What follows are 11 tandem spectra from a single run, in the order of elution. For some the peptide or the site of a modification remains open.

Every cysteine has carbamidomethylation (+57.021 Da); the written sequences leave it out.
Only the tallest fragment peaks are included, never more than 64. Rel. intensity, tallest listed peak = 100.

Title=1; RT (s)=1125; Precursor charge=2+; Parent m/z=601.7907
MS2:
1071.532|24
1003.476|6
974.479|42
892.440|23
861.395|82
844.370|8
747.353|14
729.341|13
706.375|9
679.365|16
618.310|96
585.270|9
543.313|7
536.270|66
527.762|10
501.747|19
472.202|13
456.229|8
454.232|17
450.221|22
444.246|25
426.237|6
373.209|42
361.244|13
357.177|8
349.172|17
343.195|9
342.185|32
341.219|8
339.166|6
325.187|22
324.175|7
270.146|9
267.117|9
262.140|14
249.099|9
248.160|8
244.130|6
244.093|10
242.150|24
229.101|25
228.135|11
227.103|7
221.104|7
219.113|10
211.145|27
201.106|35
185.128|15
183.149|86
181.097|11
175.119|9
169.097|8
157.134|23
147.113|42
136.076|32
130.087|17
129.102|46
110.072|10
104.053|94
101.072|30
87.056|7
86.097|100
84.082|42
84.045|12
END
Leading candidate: MPINEPATSDK
ID confidence: almost certain, 99%
Calculated monoisotopic mass: 1201.5649 Da
Precursor error: +1.6 ppm
Bonds covered: 9 of 10
Fragment ions:
y1	147.11
y2	262.14
y3	349.17
y4	450.22
y6	618.31
y7	747.35
y8	861.40
y9	974.48
y10	1071.53
y10 2+	536.27
b2	229.10
b3	342.19
b4	456.23
b5	585.27
y1-H2O	129.10
y1-NH3	130.09
y2-H2O	244.13
y7-H2O	729.34
y8-NH3	844.37
y10-NH3 2+	527.76
b3-H2O	324.18
a2	201.11
internal PA	169.10
internal PI-CO	183.15
internal PI	211.15
internal EP	227.10
internal IN	228.14
internal NE	244.09
internal PAT	270.15
internal PIN	325.19
internal INE-H2O	339.17
internal INE	357.18
internal PINE	454.23
internal PATSD	472.20
imm(E-H2O)	84.05
imm(K-NH3)	84.08
imm(L/I)	86.10
imm(N)	87.06
imm(M)	104.05

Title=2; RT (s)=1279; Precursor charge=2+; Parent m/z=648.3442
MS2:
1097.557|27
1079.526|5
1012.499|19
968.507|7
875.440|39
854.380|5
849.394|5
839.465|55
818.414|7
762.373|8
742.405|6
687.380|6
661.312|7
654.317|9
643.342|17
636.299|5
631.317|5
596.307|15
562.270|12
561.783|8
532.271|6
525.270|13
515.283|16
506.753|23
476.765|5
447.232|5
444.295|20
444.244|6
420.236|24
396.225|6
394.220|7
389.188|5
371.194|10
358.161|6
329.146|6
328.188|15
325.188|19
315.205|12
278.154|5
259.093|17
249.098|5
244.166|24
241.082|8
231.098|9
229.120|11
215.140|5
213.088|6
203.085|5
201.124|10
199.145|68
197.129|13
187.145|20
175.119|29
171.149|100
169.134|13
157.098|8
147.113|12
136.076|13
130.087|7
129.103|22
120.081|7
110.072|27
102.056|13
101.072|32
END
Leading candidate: VVEEPVQAEAPK
ID confidence: highly likely, 90%
Calculated monoisotopic mass: 1294.6769 Da
Precursor error: -2.3 ppm
Bonds covered: 10 of 11
Fragment ions:
y1	147.11
y2	244.17
y3	315.21
y4	444.24
y5	515.28
y6	643.34
y7	742.41
y8	839.47
y8 2+	420.24
y9	968.51
y10	1097.56
b2	199.15
b3	328.19
y1-H2O	129.10
y1-NH3	130.09
a2	171.15
internal PV-CO	169.13
internal PV	197.13
internal VE-CO	201.12
internal VE	229.12
internal EE-CO	231.10
internal EE-H2O	241.08
internal EE	259.09
internal PVQ	325.19
internal QAE	329.15
internal VEE	358.16
internal PVQA	396.23
internal PVQAE	525.27
internal PVQAEA	596.31
imm(Q)	101.07
imm(E)	102.06

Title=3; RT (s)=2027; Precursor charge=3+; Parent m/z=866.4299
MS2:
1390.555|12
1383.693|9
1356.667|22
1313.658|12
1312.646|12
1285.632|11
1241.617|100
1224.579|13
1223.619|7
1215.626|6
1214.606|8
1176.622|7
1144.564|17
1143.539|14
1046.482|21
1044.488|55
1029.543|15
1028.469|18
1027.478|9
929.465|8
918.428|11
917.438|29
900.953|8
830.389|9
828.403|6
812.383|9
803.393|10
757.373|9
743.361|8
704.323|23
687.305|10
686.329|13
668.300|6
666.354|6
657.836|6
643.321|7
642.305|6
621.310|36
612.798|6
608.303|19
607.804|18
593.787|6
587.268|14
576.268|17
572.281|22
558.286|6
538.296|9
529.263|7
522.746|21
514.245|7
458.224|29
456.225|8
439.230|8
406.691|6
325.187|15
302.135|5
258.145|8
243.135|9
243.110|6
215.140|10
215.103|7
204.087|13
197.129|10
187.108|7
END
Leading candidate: KEEAPSTSVDVAAAPVQNVQNDAEK
ID confidence: almost certain, 99%
Calculated monoisotopic mass: 2596.2617 Da
Precursor error: +2.4 ppm
Bonds covered: 16 of 24
Fragment ions:
y5	576.27
y6	704.32
y7	803.39
y8	917.44
y10	1144.56
y11	1241.62
y11 2+	621.31
y12	1312.65
y13	1383.69
b2	258.15
b4	458.22
b6	642.31
b7	743.36
b8	830.39
b9	929.47
b10	1044.49
b10 2+	522.75
b11	1143.54
b11 2+	572.28
b12	1214.61
b12 2+	607.80
b13	1285.63
b13 2+	643.32
b14	1356.67
y6-NH3	687.31
y9-NH3	1028.47
y9-H2O 2+	514.25
y11-H2O	1223.62
y11-NH3	1224.58
y11-NH3 2+	612.80
b8-H2O	812.38
b8-H2O 2+	406.69
b9-H2O 2+	456.23
b10-NH3	1027.48
internal SV	187.11
internal PV	197.13
internal VD	215.10
internal QN	243.11
internal SVD	302.14
internal PVQ	325.19
internal PVQN	439.23
internal PVQNV	538.30
internal PSTSVD	587.27
b12 2+ isotope	608.30
y12 isotope	1313.66

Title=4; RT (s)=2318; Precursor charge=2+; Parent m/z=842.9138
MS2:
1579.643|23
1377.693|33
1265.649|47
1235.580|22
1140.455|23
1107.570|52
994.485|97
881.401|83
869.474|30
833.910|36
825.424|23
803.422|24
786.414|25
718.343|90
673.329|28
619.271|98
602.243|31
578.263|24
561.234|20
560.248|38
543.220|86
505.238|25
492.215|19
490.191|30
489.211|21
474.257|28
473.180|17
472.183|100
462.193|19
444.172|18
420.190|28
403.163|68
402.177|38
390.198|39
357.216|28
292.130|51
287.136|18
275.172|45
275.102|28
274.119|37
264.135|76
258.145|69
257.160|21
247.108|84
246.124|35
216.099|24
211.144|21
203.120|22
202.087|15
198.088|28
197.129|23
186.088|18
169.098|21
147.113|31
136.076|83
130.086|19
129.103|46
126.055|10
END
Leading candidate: QYQSAILYVNDDQK
ID confidence: almost certain, 99%
Calculated monoisotopic mass: 1683.8104 Da
Precursor error: +1.6 ppm
Bonds covered: 10 of 13
Fragment ions:
y1	147.11
y2	275.17
y3	390.20
y5	619.27
y6	718.34
y7	881.40
y8	994.49
y9	1107.57
y11	1265.65
b2	292.13
b3	420.19
b5	578.26
y1-H2O	129.10
y1-NH3	130.09
y2-H2O	257.16
y2-NH3	258.15
y5-NH3	602.24
b2-H2O	274.12
b2-NH3	275.10
b3-H2O	402.18
b3-NH3	403.16
b4-H2O	489.21
b4-NH3	490.19
b5-H2O	560.25
b5-NH3	561.23
b6-H2O	673.33
b7-H2O	786.41
a2	264.14
p-H2O 2+	833.91
internal QS-H2O	198.09
internal QS	216.10
internal QSA	287.14
internal VNDD	444.17
imm(Y)	136.08

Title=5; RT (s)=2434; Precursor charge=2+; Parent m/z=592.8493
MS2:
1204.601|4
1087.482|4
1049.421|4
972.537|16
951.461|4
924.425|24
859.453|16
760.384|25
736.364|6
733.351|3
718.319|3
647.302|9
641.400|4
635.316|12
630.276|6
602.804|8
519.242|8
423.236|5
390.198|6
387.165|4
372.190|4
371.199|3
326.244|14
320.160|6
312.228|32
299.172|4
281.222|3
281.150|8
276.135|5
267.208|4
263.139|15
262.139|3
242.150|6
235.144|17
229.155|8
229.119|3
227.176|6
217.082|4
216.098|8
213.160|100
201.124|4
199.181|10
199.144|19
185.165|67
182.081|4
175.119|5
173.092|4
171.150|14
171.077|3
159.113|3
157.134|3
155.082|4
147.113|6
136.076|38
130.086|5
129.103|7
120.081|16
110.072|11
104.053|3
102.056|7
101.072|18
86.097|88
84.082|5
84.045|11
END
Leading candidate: VLLVLQEQDK
ID confidence: almost certain, 99%
Calculated monoisotopic mass: 1183.6812 Da
Precursor error: +2.4 ppm
Bonds covered: 8 of 9
Fragment ions:
y1	147.11
y2	262.14
y3	390.20
y4	519.24
y5	647.30
y6	760.38
y7	859.45
y8	972.54
b2	213.16
b3	326.24
y1-H2O	129.10
y1-NH3	130.09
y3-H2O	372.19
y5-NH3	630.28
a2	185.17
internal LL-CO	199.18
internal LL	227.18
internal LQ	242.15
imm(E-H2O)	84.05
imm(K-NH3)	84.08
imm(L/I)	86.10
imm(Q)	101.07
imm(E)	102.06
Looks chimeric with: VYGMTPDFTR (2+, m/z 593.78): y1 175.12, b2 263.14, b3 320.16, y3 423.24, y5 635.32, y6 736.36, y8 924.43, y9 1087.48

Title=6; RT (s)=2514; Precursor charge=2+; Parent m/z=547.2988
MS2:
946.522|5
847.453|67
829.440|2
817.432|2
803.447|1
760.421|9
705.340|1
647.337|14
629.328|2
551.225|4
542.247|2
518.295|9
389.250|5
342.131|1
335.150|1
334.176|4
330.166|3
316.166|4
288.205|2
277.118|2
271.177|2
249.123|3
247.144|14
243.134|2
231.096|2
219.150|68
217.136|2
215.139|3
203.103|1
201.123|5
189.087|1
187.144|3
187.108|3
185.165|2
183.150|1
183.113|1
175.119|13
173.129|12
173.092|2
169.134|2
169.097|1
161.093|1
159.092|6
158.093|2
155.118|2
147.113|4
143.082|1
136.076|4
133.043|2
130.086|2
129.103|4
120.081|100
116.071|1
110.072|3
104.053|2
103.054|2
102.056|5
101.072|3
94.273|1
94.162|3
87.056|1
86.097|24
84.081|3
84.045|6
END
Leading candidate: FVSLEETIR
ID confidence: almost certain, 99%
Calculated monoisotopic mass: 1092.5815 Da
Precursor error: +1.4 ppm
Bonds covered: 8 of 8
Fragment ions:
y1	175.12
y2	288.21
y3	389.25
y4	518.30
y5	647.34
y6	760.42
y7	847.45
y8	946.52
b2	247.14
b3	334.18
b6	705.34
y1-NH3	158.09
y2-NH3	271.18
y5-H2O	629.33
y7-H2O	829.44
b3-H2O	316.17
a2	219.15
internal VS-H2O	169.10
internal SL-CO	173.13
internal SL-H2O	183.11
internal VS	187.11
internal TI-CO	187.14
internal SL	201.12
internal ET-CO	203.10
internal TI	215.14
internal ET	231.10
internal LE	243.13
internal SLE	330.17
imm(E-H2O)	84.05
imm(L/I)	86.10
imm(E)	102.06
imm(F)	120.08

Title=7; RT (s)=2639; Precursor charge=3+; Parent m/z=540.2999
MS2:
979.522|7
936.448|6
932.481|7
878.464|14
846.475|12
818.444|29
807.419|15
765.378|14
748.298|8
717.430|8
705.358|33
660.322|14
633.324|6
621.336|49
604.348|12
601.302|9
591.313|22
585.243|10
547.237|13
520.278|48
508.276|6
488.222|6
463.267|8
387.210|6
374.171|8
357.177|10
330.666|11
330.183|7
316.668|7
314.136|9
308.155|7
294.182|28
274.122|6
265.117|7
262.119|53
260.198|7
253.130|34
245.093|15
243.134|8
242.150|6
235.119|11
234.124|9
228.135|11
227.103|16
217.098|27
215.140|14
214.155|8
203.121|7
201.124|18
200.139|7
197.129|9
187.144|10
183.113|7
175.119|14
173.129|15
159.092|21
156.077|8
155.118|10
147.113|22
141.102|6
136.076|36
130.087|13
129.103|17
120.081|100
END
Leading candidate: GHHSQLLEINMVLK
ID confidence: highly likely, 90%
Calculated monoisotopic mass: 1617.8661 Da
Precursor error: +7.3 ppm
Bonds covered: 7 of 13
Fragment ions:
y1	147.11
y2	260.20
y5	604.35
y6	717.43
y7	846.48
b5	547.24
b5 2+	274.12
b6	660.32
b6 2+	330.67
b7 2+	387.21
b9 2+	508.28
y1-H2O	129.10
y1-NH3	130.09
b3-H2O	314.14
b5-H2O 2+	265.12

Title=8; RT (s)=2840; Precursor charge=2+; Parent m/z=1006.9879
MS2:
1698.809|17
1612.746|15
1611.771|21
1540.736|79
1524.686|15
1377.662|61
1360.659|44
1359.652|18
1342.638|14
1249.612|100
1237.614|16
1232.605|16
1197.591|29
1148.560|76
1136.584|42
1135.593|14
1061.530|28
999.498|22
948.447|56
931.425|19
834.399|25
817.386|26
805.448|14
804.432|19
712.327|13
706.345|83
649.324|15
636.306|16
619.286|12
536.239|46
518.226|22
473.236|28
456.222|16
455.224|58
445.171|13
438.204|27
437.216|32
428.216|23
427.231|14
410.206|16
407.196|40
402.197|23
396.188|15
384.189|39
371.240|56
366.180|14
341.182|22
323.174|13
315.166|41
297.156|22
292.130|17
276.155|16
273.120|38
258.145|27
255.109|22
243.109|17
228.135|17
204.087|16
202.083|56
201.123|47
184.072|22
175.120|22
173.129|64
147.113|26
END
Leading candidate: SLNSAYQTSLNQGLEMEK
ID confidence: almost certain, 99%
Calculated monoisotopic mass: 2011.9521 Da
Precursor error: +4.6 ppm
Bonds covered: 16 of 17
Fragment ions:
y1	147.11
y2	276.16
y3	407.20
y4	536.24
y5	649.32
y6	706.35
y7	834.40
y8	948.45
y9	1061.53
y10	1148.56
y11	1249.61
y12	1377.66
y13	1540.74
y14	1611.77
y15	1698.81
b2	201.12
b3	315.17
b4	402.20
b5	473.24
b6	636.31
y2-H2O	258.15
y4-H2O	518.23
y7-NH3	817.39
y8-NH3	931.43
y12-H2O	1359.65
b3-H2O	297.16
b4-H2O	384.19
b5-H2O	455.22
a2	173.13
internal NS-H2O	184.07
internal NS	202.08
internal LN	228.14
internal NQ	243.11
internal NSA-H2O	255.11
internal NSA	273.12
internal YQ	292.13
internal QGLE	428.22

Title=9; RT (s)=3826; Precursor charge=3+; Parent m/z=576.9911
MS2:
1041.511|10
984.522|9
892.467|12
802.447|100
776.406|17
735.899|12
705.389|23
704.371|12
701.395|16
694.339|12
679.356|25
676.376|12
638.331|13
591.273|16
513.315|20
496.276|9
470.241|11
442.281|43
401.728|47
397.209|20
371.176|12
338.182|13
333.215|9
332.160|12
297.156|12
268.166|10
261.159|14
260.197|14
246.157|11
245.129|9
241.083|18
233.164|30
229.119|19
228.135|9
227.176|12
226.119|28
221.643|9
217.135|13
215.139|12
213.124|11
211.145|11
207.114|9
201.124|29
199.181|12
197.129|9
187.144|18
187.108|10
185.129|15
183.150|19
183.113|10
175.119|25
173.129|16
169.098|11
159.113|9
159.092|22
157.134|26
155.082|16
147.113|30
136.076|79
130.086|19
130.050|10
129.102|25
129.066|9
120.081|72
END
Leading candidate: IDVSVAGVSVPGAPFSVK
ID confidence: highly likely, 90%
Calculated monoisotopic mass: 1727.9458 Da
Precursor error: +3.3 ppm
Bonds covered: 6 of 17
Fragment ions:
y1	147.11
y3	333.22
y7	705.39
y8	802.45
y8 2+	401.73
y15 2+	701.40
b2	229.12
y1-H2O	129.10
y1-NH3	130.09
b4-H2O	397.21
b5-H2O	496.28
a2	201.12
internal PGA	226.12
internal VAG	228.14
internal PFS	332.16
internal PGAPF	470.24
imm(F)	120.08

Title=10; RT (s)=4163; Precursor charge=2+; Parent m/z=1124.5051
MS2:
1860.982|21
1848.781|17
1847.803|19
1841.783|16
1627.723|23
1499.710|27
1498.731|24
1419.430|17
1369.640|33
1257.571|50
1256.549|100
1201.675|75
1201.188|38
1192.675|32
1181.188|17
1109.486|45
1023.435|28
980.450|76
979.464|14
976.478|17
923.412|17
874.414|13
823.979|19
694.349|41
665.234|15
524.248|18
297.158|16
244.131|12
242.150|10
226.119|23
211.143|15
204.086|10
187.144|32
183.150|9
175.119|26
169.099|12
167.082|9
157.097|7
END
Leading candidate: TIGEGYEEIFEGGGDAVFSDR
ID confidence: almost certain, 99%
Calculated monoisotopic mass: 2246.9968 Da
Precursor error: -0.5 ppm
Bonds covered: 10 of 20
Fragment ions:
y1	175.12
y4	524.25
y6	694.35
y9	923.41
y10	980.45
y11	1109.49
y12	1256.55
y13	1369.64
y15	1627.72
y17	1847.80
a2	187.14

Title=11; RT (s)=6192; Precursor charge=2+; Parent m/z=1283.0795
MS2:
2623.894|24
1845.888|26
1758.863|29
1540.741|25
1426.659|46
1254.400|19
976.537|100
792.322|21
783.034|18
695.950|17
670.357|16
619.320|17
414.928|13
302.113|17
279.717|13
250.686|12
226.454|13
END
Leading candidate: DWSANFSSMLGYDDPLFAELMR
ID confidence: about even, 60%
Fragment ions:
y5	619.32
y8	976.54
y12	1426.66
b2	302.11

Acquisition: The protease used was trypsin. Fragmented using HCD.